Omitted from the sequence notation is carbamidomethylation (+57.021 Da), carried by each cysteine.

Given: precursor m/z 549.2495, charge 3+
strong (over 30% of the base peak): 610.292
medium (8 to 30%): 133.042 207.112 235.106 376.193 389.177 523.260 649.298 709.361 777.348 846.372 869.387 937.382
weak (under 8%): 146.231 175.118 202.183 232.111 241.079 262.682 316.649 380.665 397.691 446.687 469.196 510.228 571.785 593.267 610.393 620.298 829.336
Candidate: SFREEQCVSFNSR
Reliability: 99%
Mods: only the fixed ones
Monoisotopic mass: 1644.7315 Da
Precursor error: -2.9 ppm
Cleavages seen: 8 of 12
Taxon: Mus musculus
Measured neutral mass: 1644.727 Da
Stretches of unproven order: S1-F2, R3-E5, N11-S12
Assigned peaks: 610.292 (y5), 207.112 (a2), 777.348 (b6), 709.361 (y6), 523.260 (y4), 937.382 (b7), 649.298 (b5), 376.193 (y3), 133.042 (imm C(cam)), 869.387 (y7), 389.177 (b6++), 235.106 (b2), 469.196 (b7++), 175.118 (y1), 593.267 (y5-NH3), 380.665 (b6-NH3++)

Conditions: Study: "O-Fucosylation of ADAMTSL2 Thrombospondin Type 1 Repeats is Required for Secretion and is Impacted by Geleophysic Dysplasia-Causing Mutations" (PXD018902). Biological source: Mus musculus. Sample details: strain: HEK293T (expression host); material: purified recombinant ADAMTSL2-Myc-6xHis protein. Protein digestion was performed with trypsin. The instrument in this experiment was Q Exactive; ions were fragmented by HCD.